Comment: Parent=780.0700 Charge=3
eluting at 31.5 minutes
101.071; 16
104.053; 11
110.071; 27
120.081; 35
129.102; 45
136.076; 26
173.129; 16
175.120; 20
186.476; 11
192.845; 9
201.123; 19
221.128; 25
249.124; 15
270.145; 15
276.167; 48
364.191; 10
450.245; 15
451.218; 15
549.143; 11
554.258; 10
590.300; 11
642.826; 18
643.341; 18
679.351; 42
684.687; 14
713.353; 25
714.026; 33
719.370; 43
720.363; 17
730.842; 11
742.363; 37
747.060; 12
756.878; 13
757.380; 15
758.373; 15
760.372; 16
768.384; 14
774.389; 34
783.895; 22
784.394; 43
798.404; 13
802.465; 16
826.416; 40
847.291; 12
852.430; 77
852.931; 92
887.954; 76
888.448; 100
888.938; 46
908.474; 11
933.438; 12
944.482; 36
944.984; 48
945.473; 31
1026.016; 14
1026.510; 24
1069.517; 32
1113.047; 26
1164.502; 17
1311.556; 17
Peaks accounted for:
888.448 → y16++ M+1
852.931 → y15++ M+1
852.430 → y15++
887.954 → y16++
944.984 → b17++
719.370 → y13++
679.351 → y7
826.416 → y8
742.363 → y20+++
944.482 → y17++
120.081 → immonium F
774.389 → precursor-NH3+++
1069.517 → y19++
110.071 → immonium H
136.076 → immonium Y
1113.047 → y20++
713.353 → y19+++
1026.510 → y18++ M+1
783.895 → y14++
175.120 → y1
201.123 → b2
642.826 → b11++
173.129 → a2
270.145 → b3-H2O
757.380 → b13++ M+1
450.245 → y4
451.218 → b4
1026.016 → y18++
756.878 → b13++
104.053 → immonium M
590.300 → y6-H2O
Best candidate: LSSYLAHELRNPMFAASGFAR
Conf.: 99%
Precursor error: +8.3 ppm; Explained intensity: 64%; Backbone bonds with an ion: 13 of 20; Protein match: histidine kinase (C3Y92_14565, A0A4P6I3C4); Position in protein: 286-306; Neutral mass: 2337.188 Da; Order not fixed by the main ion series: L9-N11, P12-M13, A15-S17, G18-A20

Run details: Sample conditions: material: cells; genotype: wild type; treatment: electron donor: ethanol; dose: 20 mM; medium: sulfate basal medium with cobalt and vitamin B12; time: mid-exponential phase. The peptides result from digestion with trypsin. Spectra from Orbitrap Exploris 480, fragmentation method HCD.